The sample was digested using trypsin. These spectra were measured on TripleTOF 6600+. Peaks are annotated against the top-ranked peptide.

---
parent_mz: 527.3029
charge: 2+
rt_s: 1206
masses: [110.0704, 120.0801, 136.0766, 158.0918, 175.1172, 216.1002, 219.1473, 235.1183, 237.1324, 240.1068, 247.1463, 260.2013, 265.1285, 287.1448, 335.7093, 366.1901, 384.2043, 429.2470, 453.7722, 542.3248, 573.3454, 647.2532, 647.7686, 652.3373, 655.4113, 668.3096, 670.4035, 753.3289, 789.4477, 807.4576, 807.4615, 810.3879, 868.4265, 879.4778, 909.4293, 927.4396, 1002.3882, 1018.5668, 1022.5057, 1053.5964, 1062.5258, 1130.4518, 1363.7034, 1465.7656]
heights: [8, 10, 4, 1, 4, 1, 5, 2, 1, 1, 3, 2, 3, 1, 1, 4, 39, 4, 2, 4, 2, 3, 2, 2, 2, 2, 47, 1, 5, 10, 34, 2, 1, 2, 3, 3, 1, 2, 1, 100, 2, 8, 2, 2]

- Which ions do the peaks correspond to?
  y1 +R at 175.1172, y4 +WVI at 573.3454, y5 +P at 670.4035, y5²⁺ at 335.7093, y6 +H at 807.4615, y7²⁺ +V at 453.7722, b2 +FV at 247.1463, b3 +H at 384.2043, b7 at 879.4778, y1-NH3 at 158.0918, b3-H2O at 366.1901, a2 at 219.1473, precursor at 1053.5964, HP internal at 235.1183, VH internal at 237.1324, imm H at 110.0704, imm F at 120.0801

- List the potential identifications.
  - FVHPWVIR (99%)